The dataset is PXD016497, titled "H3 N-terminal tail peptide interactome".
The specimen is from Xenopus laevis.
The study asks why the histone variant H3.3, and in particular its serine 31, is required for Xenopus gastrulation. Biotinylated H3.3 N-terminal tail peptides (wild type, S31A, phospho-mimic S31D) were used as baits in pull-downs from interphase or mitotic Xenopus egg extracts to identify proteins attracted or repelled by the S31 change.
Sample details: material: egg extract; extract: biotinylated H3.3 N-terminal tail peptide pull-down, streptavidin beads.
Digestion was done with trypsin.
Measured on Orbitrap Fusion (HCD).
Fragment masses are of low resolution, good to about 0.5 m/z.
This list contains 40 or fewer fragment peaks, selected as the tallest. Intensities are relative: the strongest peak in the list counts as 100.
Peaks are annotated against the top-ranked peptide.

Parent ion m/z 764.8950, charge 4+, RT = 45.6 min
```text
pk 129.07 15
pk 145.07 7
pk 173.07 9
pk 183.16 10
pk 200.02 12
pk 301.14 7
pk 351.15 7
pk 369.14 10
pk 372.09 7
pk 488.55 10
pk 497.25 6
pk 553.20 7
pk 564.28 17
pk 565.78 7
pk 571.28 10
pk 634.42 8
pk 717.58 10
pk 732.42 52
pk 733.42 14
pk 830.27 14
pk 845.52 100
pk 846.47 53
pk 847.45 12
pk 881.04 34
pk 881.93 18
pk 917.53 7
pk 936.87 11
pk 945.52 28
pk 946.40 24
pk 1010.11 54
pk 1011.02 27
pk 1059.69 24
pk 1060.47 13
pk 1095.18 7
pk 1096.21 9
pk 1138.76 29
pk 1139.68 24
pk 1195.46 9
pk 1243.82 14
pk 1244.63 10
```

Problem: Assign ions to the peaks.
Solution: y5 at 497.25, y11++ at 565.78, y12++ at 634.42, y14++ at 732.42, y16++ at 845.52, y16+++ at 564.28, y17++ at 881.04, y18++ at 945.52, y19++ at 1010.11, y20++ at 1059.69, y21++ at 1095.18, y22++ at 1138.76, y23++ at 1195.46, y24++ at 1243.82, b2 at 173.07, b3 at 301.14, b4 at 372.09, b6 at 571.28, b6-H2O at 553.20, a2 at 145.07

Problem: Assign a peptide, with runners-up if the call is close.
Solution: TAQAQAPISAVEEAPEPVHTGGVYRPPGAR, probability 0.99

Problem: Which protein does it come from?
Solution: Protein CDV3 homolog B (cdv3-b, A4PB26), residues 138 to 167 (not unique: other genes encoding it, 2).

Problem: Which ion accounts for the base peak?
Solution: Identity of m/z 845.52: y16++ - the last 16 residues (PEPVHTGGVYRPPGAR), charge 2+.

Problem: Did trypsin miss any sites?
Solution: The peptide contains none.

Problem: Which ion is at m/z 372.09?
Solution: m/z 372.09 corresponds to b4, i.e. the first 4 residues (TAQA), charge 1+.